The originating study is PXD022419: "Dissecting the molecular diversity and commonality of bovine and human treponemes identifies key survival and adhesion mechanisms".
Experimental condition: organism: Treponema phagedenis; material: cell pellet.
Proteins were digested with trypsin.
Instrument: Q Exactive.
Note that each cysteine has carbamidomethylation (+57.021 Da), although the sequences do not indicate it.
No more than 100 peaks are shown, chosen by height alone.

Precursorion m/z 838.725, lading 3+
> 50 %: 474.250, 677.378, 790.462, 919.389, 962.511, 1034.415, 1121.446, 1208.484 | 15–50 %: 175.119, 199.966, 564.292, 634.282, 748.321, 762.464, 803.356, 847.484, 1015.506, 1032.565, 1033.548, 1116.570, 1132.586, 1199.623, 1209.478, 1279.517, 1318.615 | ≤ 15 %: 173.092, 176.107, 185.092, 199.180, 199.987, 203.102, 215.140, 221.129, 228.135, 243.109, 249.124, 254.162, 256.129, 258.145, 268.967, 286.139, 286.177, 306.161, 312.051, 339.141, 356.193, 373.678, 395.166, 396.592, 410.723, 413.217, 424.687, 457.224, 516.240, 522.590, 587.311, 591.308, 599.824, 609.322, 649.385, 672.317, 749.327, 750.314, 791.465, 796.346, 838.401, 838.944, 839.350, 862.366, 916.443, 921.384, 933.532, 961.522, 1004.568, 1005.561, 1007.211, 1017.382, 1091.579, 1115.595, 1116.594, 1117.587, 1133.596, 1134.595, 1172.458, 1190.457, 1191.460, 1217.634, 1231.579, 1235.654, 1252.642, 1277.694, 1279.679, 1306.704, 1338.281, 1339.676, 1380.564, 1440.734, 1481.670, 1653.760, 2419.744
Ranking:
1. RPYFIIGN(deam)ATTASSDGNNCPAMR, probability 0.98
PTMs: deamidation on N8
Elemental formula: C105H164N32O36S2
Calculated monoisotopic mass: 2513.1427 Da
Intensity explained: 67%
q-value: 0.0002
Protein match: Lipoprotein (FUT82_13940, A0A0B7GWM5)
Location: 151-173
Residues whose order the peaks leave open: R1-P2, Y3-F4, P20-A21
Identified fragments: int AT (173.09), y1 (175.12), int TT-H2O (185.09), int TT (203.10), b2 (254.16), int IGN(deam) (286.14), y2 (306.16), y4-NH3 (457.22), y4 (474.25), b4 (564.29), b11-H2O++ (609.32), y5 (634.28), a5 (649.39), b5 (677.38), y6 (748.32), y6 isotope (749.33), a6 (762.46), b6 (790.46), b6 isotope (791.47), b7 (847.48), y7 (862.37), y8 (919.39), b8 (962.51), y9-NH3 (1017.38), b9 (1033.55), y9 (1034.42), b10-H2O (1116.59), b10-H2O isotope (1117.59), y10 (1121.45), b10 (1134.60), y11 (1208.48), y11 isotope (1209.48), b11-H2O (1217.63), b11 (1235.65), y12 (1279.52), y13 (1380.56)